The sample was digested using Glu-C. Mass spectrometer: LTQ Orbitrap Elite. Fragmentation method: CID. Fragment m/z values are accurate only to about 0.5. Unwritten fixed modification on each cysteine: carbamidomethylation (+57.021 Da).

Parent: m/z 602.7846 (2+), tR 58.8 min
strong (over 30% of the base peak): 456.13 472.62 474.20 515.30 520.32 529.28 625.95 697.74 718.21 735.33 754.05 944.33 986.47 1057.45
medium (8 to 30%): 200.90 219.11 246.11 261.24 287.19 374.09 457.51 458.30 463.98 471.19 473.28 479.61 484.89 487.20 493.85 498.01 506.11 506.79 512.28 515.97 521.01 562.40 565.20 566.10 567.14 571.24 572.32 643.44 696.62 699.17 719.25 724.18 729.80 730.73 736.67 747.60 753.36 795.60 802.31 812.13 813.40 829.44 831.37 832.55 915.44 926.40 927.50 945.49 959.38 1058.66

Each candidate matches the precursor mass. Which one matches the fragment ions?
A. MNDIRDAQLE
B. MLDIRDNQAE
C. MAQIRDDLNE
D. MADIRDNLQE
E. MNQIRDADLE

MNQIRDADLE, choice E. In terms of matched b and y ions, the counts are 8 for A, 6 for B, 3 for C, 2 for D and 14 for E.

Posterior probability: 99%
Matched peaks:
- b2, 246.11
- y2, 261.24
- b3, 374.09
- b8++, 472.62
- b4, 487.20
- b9++, 529.28
- b5, 643.44
- y6, 718.21
- y6 iso1, 719.25
- y7-H2O, 813.40
- b7, 829.44
- y7, 831.37
- y7 iso1, 832.55
- b8-H2O, 926.40
- b8, 944.33
- b8 iso1, 945.49
- y8, 959.38
- b9, 1057.45